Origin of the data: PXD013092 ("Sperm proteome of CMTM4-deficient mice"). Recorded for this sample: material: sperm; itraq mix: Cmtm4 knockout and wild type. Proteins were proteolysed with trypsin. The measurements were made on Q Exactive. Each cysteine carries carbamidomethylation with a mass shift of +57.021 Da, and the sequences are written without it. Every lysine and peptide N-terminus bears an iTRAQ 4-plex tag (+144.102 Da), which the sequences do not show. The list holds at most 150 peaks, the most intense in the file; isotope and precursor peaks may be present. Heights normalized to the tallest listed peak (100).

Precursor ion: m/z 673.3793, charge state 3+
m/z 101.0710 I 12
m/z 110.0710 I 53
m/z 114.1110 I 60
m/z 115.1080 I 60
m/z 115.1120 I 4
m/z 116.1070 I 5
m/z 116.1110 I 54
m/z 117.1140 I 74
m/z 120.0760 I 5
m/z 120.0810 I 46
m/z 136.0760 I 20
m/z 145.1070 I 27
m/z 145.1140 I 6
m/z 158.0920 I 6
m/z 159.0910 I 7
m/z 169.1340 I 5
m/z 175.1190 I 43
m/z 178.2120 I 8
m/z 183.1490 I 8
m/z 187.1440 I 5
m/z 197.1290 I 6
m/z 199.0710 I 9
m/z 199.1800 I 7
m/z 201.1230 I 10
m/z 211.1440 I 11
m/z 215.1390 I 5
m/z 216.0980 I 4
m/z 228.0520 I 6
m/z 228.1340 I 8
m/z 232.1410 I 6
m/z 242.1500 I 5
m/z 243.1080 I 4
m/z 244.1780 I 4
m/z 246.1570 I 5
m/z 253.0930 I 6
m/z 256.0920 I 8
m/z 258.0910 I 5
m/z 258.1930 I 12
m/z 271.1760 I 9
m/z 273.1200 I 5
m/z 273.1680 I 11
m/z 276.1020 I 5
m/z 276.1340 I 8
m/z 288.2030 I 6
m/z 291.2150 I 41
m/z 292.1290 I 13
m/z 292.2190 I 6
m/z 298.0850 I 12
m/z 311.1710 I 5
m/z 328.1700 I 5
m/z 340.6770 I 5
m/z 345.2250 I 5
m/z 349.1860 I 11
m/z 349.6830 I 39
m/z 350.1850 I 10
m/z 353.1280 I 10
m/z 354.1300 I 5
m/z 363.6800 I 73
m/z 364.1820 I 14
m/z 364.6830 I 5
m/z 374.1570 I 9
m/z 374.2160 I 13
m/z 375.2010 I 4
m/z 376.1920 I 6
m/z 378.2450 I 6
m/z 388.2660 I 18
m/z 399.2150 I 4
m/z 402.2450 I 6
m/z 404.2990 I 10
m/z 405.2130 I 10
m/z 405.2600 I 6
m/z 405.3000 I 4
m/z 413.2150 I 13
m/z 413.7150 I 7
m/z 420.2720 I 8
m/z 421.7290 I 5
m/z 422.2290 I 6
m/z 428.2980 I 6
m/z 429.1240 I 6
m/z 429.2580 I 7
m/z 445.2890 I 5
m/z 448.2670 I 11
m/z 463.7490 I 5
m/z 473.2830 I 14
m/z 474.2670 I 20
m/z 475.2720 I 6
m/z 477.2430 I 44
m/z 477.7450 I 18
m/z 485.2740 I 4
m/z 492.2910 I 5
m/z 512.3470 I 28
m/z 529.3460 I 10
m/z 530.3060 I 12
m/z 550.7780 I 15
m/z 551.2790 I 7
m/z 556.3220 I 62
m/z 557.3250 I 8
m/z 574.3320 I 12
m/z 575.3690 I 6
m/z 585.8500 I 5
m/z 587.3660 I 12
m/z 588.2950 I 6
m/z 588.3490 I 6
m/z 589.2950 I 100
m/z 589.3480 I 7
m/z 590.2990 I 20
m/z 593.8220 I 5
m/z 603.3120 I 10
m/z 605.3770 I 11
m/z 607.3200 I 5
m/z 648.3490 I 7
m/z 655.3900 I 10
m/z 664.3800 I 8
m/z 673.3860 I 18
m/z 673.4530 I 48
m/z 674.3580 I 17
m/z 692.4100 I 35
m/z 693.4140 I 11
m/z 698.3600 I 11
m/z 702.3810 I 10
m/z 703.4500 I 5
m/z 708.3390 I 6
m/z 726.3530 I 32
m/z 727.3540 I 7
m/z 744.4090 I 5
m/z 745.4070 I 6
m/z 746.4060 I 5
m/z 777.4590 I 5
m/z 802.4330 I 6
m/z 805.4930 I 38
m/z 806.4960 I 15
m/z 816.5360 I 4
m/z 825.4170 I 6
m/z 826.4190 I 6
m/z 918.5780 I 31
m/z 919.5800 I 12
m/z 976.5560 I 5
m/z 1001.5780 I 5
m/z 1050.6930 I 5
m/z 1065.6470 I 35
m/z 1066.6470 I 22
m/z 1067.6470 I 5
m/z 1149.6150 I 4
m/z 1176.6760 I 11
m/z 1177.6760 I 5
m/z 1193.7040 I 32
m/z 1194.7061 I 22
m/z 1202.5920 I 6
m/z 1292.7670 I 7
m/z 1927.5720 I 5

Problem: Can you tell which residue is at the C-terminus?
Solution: Arginine, symbol R.

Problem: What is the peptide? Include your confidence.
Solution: LTDDHVQFLIYQILR
Chance of being right: 0.99

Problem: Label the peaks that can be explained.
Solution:
101.0710	immonium Q
110.0710	immonium H
114.1110	reporter ion
115.1080	reporter ion
115.1120	reporter ion
116.1070	reporter ion
116.1110	reporter ion
117.1140	reporter ion
120.0810	immonium F
136.0760	immonium Y
158.0920	y1-NH3
175.1190	y1
228.1340	int(VQ)
242.1500	int(QI)
253.0930	int(DH)
258.1930	b1
271.1760	y2-NH3
276.1340	int(QF)
288.2030	y2
292.1290	int(YQ)
363.6800	b5 2+
364.1820	b5 2+ M+1
364.6830	b5 2+ M+2
375.2010	int(VQF)
405.2130	int(IYQ)
413.2150	b6 2+
413.7150	b6 2+ M+1
474.2670	b3
475.2720	b3 M+1
477.2430	b7 2+
477.7450	b7 2+ M+1
529.3460	y4
550.7780	b8 2+
551.2790	b8 2+ M+1
589.2950	b4
590.2990	b4 M+1
607.3200	b9 2+
692.4100	y5
693.4140	y5 M+1
698.3600	a5
708.3390	b5-H2O
726.3530	b5
727.3540	b5 M+1
805.4930	y6
806.4960	y6 M+1
825.4170	b6
826.4190	b6 M+1
918.5780	y7
919.5800	y7 M+1
1065.6470	y8
1066.6470	y8 M+1
1067.6470	y8 M+2
1176.6760	y9-NH3
1177.6760	y9-NH3 M+1
1193.7040	y9
1194.7061	y9 M+1
1292.7670	y10

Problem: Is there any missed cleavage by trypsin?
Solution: No.

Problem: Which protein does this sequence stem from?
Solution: Mitogen-activated protein kinase 14 (Mapk14, P47811), residues 122 to 136.

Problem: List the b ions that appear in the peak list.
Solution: b1, b3, b4, b5, b6, b7, b8 and b9.